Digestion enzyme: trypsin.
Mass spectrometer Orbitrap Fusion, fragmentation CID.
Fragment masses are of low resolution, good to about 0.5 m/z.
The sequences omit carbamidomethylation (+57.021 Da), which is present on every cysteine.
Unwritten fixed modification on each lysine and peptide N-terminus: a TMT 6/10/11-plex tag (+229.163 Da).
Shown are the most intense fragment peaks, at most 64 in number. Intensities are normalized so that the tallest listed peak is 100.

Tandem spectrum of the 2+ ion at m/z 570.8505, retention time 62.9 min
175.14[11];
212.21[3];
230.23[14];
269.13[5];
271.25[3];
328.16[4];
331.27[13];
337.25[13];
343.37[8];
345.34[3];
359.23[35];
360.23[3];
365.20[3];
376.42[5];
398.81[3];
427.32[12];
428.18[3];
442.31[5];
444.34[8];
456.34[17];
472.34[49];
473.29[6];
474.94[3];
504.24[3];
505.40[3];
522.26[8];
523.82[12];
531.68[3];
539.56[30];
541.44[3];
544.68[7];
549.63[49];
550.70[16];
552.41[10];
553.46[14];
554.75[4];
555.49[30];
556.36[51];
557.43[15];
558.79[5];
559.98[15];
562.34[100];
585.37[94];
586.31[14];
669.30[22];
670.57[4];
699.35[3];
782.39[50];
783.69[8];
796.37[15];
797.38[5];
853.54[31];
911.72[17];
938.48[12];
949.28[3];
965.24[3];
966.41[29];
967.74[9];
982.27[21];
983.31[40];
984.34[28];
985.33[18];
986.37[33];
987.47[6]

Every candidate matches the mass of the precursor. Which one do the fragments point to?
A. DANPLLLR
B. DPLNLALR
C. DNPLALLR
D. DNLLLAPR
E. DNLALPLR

Choice B (DPLNLALR).

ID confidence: 95%
Fragment ions: y1 = 175.14 | y3 = 359.23 | y4 = 472.34 | y6 = 699.35 | y7 = 796.37 | y7^2+ = 398.81 | b1 = 345.34 | b2 = 442.31 | b3 = 555.49 | b4 = 669.30 | b5 = 782.39 | b6 = 853.54 | b7 = 966.41 | y2-NH3 = 271.25 | y3 M+1 = 360.23 | y4 M+1 = 473.29 | y7 M+1 = 797.38